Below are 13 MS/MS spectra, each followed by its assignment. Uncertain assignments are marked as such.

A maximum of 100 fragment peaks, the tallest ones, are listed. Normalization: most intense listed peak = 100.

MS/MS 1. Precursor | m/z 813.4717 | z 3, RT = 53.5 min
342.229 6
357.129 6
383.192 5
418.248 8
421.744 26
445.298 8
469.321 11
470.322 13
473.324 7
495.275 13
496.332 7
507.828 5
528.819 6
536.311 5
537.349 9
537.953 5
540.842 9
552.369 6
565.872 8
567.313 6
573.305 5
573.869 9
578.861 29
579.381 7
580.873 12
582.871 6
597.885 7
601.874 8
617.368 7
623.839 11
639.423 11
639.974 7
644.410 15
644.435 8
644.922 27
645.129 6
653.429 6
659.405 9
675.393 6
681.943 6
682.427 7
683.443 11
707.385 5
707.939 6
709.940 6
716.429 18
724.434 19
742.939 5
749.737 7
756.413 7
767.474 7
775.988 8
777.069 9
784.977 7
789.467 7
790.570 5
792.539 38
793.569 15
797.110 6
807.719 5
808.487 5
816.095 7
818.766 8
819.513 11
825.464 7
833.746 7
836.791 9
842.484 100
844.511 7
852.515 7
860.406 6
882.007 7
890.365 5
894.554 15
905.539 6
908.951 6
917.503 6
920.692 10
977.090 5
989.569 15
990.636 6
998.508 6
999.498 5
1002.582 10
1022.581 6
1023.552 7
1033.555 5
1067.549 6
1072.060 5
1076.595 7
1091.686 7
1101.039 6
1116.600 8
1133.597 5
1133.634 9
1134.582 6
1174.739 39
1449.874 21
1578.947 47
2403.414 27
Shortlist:
1. KLNLPILPTTTIGSFPQTVELR 99%
Modified residues: none | Precursor error: -0.5 ppm | Explained intensity: 38% | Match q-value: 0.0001 | Residues the ladder does not order: K1-L4, P5-L7, P16-Q17, T18-R22
Peak identities:
617.368	y5
842.484	y7
421.744	y7++
495.275	y8++
1076.595	y9
1133.597	y10
623.839	y11++
469.321	b4
792.539	b7
445.298	b8++
990.636	b9
1091.686	b10
1449.874	b14
537.349	b10-H2O++
1174.739	b11-H2O
644.410	b12-H2O++
716.429	b14-H2O++
1578.947	b15-H2O
1002.582	b19-H2O++

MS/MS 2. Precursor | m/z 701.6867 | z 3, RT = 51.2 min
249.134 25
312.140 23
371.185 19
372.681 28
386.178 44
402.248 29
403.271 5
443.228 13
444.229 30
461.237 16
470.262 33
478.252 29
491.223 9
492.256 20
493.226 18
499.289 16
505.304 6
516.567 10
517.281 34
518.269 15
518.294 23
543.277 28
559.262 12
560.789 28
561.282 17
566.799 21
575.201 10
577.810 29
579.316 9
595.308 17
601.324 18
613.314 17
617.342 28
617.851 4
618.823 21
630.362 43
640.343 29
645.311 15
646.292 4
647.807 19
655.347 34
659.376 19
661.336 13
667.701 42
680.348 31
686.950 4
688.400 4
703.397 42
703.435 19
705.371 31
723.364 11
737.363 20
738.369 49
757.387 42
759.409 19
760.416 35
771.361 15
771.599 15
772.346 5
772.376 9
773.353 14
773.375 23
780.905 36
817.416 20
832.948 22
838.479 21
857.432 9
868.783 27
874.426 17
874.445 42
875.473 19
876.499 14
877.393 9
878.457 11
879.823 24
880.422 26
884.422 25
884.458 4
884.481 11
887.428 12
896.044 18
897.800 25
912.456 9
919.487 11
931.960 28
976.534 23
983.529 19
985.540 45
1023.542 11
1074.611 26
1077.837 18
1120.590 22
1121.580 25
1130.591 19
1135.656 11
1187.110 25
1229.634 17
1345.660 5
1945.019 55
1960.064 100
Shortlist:
1. AKENAPC[Carbamidomethyl]IVFVDEIDAVGR 99%
Modified residues: carbamidomethylation on C7 | Precursor error: -4.0 ppm | Explained intensity: 21% | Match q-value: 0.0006 | Residues the ladder does not order: A1-N4, A5-C7, A16-R19
Peak identities:
402.248	y4
517.281	y5
630.362	y6
759.409	y7
874.426	y8
1120.590	y10
560.789	y10++
443.228	b4
771.361	b7
386.178	b7++
884.422	b8
492.256	b9++
1130.591	b10
1229.634	b11
737.363	b13++
478.252	y9-H2O++
601.324	y11-H2O++
738.369	y13-NH3++

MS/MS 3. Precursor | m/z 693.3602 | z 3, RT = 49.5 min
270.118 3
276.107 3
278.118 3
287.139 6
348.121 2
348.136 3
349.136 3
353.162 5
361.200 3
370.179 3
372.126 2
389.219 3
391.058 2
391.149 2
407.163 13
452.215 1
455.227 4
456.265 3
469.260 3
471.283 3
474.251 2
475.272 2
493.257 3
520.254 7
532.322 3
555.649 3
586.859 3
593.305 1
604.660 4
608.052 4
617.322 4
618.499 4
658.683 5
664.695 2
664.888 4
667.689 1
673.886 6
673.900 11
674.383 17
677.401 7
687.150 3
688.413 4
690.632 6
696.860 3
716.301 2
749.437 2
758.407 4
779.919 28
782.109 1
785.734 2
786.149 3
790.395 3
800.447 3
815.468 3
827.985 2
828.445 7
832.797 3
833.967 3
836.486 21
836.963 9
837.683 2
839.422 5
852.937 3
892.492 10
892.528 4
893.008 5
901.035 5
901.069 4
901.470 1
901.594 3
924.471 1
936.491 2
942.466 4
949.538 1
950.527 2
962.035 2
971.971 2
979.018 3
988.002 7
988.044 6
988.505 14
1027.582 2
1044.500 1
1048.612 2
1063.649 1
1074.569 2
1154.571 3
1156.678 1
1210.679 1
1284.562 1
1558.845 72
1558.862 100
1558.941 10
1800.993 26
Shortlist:
1. NYELPDGQVITIGAERFR 90%
Modified residues: none | Precursor error: -0.2 ppm | Explained intensity: 28% | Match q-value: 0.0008 | Residues the ladder does not order: N1-Y2, P5-D6, G7-I10, T11-R18
Peak identities:
949.538	y8
475.272	y8++
673.886	y12++
1558.845	y14
836.486	y15++
1800.993	y16
278.118	b2
407.163	b3
520.254	b4
664.888	y12-H2O++
892.492	y16-NH3++

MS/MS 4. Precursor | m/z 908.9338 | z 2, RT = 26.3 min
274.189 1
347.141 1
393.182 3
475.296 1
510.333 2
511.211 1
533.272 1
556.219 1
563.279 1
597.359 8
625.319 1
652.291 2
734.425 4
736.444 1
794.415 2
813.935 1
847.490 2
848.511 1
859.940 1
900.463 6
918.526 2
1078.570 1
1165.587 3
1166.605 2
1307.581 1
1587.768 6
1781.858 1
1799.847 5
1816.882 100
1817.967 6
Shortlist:
1. TQYC[Carbamidomethyl]VSC[Carbamidomethyl]AIHSHVVR 90%
Modified residues: carbamidomethylation on C4 and carbamidomethylation on C7 | Precursor error: +1.2 ppm | Explained intensity: 78% | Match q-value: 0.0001 | Residues the ladder does not order: T1-Q2, C4-V5, H12-V13, V14-R15
Peak identities:
274.189	y2
597.359	y5
734.425	y6
847.490	y7
918.526	y8
1078.570	y9
1165.587	y10
1587.768	y13
393.182	b3
652.291	b5
1307.581	b11
1816.882	prec

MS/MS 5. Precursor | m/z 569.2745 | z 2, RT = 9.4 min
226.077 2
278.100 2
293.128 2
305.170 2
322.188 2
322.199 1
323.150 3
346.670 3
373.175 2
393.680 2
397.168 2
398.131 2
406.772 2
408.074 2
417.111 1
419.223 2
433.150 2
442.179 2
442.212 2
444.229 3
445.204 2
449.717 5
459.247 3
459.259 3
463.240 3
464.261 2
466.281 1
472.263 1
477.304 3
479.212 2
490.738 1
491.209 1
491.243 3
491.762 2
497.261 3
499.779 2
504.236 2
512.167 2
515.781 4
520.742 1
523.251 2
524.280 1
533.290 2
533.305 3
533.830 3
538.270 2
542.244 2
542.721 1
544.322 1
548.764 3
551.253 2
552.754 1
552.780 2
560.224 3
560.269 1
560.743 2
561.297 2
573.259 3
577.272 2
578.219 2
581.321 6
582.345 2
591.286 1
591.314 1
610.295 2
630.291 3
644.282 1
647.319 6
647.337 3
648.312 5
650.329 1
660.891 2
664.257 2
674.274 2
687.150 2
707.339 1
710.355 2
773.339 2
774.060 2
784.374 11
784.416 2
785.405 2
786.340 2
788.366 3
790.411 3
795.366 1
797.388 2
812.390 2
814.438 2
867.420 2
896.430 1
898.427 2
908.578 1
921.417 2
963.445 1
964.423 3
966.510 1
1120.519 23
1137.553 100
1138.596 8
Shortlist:
1. [Gln->pyro-Glu]-QKNHGMHFR 90%
Modified residues: cyclisation to pyroglutamate on the N-terminus | Precursor error: +4.1 ppm | Explained intensity: 41% | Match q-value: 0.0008 | Residues the ladder does not order: Q1-K2, G5-M6
Peak identities:
322.188	y2
459.247	y3
647.319	y5
784.374	y6
898.427	y7
449.717	y7++
491.243	b4
963.445	b8
305.170	y2-NH3
442.212	y3-NH3
573.259	y4-NH3
630.291	y5-NH3
560.269	prec-H2O++
1137.553	prec

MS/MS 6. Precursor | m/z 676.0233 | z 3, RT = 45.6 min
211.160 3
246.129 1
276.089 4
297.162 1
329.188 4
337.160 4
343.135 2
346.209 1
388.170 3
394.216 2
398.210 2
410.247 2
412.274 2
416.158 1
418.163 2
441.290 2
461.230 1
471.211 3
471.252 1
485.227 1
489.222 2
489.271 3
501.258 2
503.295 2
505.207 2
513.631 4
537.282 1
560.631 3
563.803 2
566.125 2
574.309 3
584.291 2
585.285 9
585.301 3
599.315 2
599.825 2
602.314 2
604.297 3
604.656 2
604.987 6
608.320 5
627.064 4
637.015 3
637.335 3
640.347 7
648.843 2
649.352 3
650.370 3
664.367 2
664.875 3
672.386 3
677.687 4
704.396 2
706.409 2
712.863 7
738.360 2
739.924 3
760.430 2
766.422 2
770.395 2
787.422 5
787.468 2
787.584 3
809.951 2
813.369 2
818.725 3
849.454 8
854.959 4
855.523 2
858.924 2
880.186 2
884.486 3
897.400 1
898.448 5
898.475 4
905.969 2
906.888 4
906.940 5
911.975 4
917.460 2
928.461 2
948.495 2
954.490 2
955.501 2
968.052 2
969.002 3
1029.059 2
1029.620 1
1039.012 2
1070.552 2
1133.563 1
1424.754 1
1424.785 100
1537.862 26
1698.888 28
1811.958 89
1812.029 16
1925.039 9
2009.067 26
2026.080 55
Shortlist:
1. TLNC[Carbamidomethyl]LPIANIEHFRAEK 90%
Modified residues: carbamidomethylation on C4 | Precursor error: +0.7 ppm | Explained intensity: 41% | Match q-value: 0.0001 | Residues the ladder does not order: I7-E11, R14-K17
Peak identities:
503.295	y4
650.370	y5
787.422	y6
394.216	y6++
664.367	y11++
1424.754	y12
1537.862	y13
849.454	y14++
1811.958	y15
604.656	y15+++
1925.039	y16
329.188	b3
489.222	b4
602.314	b5
770.395	y6-NH3
898.448	y7-H2O
563.803	y9-NH3++
599.315	y10-NH3++
760.430	y13-H2O++
954.490	y16-NH3++
471.211	b4-H2O
584.291	b5-H2O
585.285	b5-NH3
574.309	a5
2026.080	prec
664.875	y11++ M+1

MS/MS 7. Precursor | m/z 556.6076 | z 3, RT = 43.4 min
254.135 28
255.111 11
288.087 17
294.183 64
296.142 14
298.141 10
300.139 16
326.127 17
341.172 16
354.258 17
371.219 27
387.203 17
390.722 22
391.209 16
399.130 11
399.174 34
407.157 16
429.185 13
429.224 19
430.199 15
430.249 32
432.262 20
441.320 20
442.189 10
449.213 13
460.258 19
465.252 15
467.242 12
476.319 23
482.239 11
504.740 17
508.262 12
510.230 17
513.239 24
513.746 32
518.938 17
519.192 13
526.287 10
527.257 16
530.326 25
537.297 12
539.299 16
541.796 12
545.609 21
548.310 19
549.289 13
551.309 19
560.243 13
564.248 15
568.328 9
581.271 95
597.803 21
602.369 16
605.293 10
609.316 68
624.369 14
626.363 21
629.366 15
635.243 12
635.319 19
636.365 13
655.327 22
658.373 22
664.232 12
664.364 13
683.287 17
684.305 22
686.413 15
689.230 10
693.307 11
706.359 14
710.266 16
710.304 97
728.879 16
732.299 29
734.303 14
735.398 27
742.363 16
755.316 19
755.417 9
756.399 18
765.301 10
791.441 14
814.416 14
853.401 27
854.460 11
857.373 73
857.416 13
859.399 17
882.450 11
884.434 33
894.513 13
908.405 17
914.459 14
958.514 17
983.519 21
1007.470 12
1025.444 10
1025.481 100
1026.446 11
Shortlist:
1. NPFGKVPAFEDGDFK 90%
Modified residues: none | Precursor error: +1.1 ppm | Explained intensity: 17% | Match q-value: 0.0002 | Residues the ladder does not order: N1-F3, G4-V6, P7-A8, E10-D13, F14-K15
Peak identities:
294.183	y2
710.304	y6
857.373	y7
429.185	y7++
1025.444	y9
513.239	y9++
655.327	y12++
958.514	b9
526.287	b5-H2O
527.257	b5-NH3
1026.446	y9 M+1

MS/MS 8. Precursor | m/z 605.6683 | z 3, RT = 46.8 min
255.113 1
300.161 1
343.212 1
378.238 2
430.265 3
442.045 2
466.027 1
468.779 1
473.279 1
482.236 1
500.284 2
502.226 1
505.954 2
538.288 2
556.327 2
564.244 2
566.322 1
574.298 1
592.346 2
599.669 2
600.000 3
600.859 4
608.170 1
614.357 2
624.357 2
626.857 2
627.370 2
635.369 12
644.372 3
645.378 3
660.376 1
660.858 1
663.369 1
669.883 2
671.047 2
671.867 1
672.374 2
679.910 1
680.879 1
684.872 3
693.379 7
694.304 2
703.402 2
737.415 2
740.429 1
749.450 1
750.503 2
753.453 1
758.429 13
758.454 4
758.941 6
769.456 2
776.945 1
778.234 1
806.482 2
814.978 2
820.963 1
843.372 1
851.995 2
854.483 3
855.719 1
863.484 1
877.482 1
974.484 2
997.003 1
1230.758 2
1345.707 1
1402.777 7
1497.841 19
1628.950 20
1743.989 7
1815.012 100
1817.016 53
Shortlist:
1. ADILDSALLRPGRFDR 90%
Modified residues: none | Precursor error: +1.8 ppm | Explained intensity: 58% | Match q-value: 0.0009 | Residues the ladder does not order: A7-D15
Peak identities:
600.859	y10++
644.372	y11++
1402.777	y12
758.429	y13++
1628.950	y14
814.978	y14++
1743.989	y15
300.161	b3
820.963	b15++
500.284	y8-NH3++
556.327	y9-H2O++
592.346	y10-NH3++
635.369	y11-H2O++
693.379	y12-NH3++
1497.841	y13-H2O
863.484	y15-H2O++
599.669	prec-H2O+++
600.000	prec-NH3+++
1815.012	prec

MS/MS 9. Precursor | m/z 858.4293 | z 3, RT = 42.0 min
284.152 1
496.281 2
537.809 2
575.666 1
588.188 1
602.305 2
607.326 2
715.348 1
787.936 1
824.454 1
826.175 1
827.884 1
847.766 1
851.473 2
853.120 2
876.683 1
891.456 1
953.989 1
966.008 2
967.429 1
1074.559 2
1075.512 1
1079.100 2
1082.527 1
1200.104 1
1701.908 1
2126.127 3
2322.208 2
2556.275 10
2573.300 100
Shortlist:
1. NHYVEGGDAGNRENFINELIRR 60%
2. another sequence or form 40%
Peak identities:
1701.908	y14
851.473	y14++
966.008	y17++

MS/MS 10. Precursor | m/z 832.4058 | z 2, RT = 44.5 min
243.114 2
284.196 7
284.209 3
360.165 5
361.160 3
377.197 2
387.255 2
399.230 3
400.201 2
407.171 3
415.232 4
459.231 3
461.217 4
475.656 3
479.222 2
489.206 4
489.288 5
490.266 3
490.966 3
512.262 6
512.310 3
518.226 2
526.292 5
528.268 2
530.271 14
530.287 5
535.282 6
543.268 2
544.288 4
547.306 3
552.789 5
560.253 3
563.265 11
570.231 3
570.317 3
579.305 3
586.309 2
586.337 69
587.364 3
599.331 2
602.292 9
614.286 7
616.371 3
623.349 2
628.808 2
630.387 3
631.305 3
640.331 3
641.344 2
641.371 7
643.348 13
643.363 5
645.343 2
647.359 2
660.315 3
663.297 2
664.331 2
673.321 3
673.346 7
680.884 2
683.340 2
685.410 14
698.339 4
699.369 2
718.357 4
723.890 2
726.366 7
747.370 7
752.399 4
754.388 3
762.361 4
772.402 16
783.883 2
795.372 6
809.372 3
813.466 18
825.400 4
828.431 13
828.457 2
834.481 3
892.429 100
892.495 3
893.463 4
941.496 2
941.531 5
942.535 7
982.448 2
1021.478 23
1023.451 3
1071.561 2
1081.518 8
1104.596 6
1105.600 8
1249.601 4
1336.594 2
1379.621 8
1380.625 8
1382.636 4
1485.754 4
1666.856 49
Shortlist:
1. AVLMDLEPGTM[Oxidation]DSLR 50%
2. AVLMDLEPGTM[Oxidation]DSIR 50%
These differ only by I and L, which have the same mass.
Peak identities, taking the likeliest candidate:
490.266	y4
795.372	y7
892.429	y8
1021.478	y9
1249.601	y11
1380.625	y12
747.370	y13++
284.196	b3
415.232	b4
530.271	b5
643.348	b6
772.402	b7
828.431	y8-CH4SO
512.262	b5-H2O
754.388	b7-H2O
459.231	internal-VLMD
489.206	internal-MDLE

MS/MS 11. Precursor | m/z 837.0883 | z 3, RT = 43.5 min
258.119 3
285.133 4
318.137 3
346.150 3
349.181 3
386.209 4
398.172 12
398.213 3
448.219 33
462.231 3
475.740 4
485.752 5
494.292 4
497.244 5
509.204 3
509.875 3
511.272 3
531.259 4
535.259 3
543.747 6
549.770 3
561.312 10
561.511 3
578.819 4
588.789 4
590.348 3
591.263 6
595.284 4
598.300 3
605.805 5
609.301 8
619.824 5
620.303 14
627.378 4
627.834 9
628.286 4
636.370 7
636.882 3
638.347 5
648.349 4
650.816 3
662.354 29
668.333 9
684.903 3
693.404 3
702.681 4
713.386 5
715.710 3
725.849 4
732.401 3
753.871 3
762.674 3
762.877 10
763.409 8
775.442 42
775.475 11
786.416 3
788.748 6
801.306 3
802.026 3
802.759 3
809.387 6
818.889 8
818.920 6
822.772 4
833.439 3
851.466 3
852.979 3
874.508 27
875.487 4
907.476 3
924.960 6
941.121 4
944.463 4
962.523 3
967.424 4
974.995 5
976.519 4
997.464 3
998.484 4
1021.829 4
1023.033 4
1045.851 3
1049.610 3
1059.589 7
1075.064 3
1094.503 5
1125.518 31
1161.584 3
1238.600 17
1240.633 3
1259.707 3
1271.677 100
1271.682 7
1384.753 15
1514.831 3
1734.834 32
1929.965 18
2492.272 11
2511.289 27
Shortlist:
1. TSSSVEKNYELPDGQVITIGSER 90%
Modified residues: none | Precursor error: +3.5 ppm | Explained intensity: 49% | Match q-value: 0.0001 | Residues the ladder does not order: T1-E6, K7-E10, G14-Q15, G20-R23
Peak identities:
448.219	y4
662.354	y6
775.442	y7
874.508	y8
1059.589	y10
1271.677	y12
1384.753	y13
591.263	b6
1125.518	b10
1238.600	b11
668.333	b12++
725.849	b13++
1734.834	b16
974.995	b18++
809.387	b15-H2O++
398.172	internal-PDGQ
497.244	internal-PDGQV
535.259	internal-EKNY

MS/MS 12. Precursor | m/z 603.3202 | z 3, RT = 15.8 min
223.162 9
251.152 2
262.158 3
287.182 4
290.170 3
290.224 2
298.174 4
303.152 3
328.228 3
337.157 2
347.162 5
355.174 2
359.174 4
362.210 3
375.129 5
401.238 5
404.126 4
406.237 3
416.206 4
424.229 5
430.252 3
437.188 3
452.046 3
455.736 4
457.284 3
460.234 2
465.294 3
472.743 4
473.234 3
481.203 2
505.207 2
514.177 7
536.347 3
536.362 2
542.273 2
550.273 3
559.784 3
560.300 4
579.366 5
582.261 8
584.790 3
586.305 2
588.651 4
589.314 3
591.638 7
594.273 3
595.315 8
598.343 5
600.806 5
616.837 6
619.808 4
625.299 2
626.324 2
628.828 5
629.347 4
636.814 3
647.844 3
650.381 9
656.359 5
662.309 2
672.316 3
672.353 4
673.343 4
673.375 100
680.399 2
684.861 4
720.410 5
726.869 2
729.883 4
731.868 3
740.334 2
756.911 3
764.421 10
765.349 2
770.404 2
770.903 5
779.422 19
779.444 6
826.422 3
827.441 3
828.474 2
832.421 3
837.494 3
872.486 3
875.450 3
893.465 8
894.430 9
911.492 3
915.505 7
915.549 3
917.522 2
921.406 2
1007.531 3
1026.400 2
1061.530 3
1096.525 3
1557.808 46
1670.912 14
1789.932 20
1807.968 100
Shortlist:
1. HITLANNENKPVTNSR 90%
Modified residues: none | Precursor error: +2.8 ppm | Explained intensity: 57% | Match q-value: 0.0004 | Residues the ladder does not order: T3-L4, V12-N14, S15-R16
Peak identities:
262.158	y2
673.375	y6
401.238	y7++
915.505	y8
636.814	y11++
672.353	y12++
1557.808	y14
779.422	y14++
1670.912	y15
251.152	b2
465.294	b4
650.381	b6
764.421	b7
893.465	b8
616.837	b11++
359.174	y3-NH3
770.404	y14-H2O++
770.903	y14-NH3++
827.441	y15-NH3++
875.450	b8-H2O
559.784	b10-NH3++
223.162	a2
1807.968	prec
328.228	internal-ITL

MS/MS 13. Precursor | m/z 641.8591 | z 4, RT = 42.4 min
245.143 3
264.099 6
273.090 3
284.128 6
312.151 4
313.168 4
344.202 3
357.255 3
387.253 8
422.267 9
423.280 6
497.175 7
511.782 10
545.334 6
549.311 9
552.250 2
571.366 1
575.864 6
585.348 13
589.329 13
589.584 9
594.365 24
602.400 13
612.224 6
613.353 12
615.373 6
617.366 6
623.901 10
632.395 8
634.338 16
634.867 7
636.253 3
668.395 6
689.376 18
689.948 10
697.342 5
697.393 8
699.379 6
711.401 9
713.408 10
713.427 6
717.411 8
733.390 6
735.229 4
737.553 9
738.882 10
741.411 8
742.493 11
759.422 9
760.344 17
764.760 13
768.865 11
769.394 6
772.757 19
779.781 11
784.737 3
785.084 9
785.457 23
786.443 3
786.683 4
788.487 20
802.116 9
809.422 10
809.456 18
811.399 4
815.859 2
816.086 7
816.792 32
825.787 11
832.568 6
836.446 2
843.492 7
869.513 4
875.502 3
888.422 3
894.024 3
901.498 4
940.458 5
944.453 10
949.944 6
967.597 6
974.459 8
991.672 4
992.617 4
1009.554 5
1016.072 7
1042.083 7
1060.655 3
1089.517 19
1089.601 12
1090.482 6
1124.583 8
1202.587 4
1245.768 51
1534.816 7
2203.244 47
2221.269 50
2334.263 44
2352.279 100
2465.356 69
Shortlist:
1. VIMATNRADTLDPALLRPGRLDR 90%
Modified residues: none | Precursor error: +2.2 ppm | Explained intensity: 37% | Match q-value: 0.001 | Residues the ladder does not order: T5-R7, A8-D12, P13-L16, P18-R23
Peak identities:
713.408	y6
869.513	y7
632.395	y11++
717.411	y19+++
2221.269	y20
2352.279	y21
2465.356	y22
344.202	b3
786.443	b7
1245.768	y11-H2O
1016.072	y18-H2O++
2203.244	y20-H2O
2334.263	y21-H2O
769.394	b7-NH3
284.128	internal-DPA

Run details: The sample originates from Arabidopsis thaliana. Experimental condition: material: seedlings; time: 10 days; extract: anti-GFP immunoprecipitation. The peptides result from digestion with trypsin. Fragmentation was carried out by CID, with timsTOF Pro as the instrument.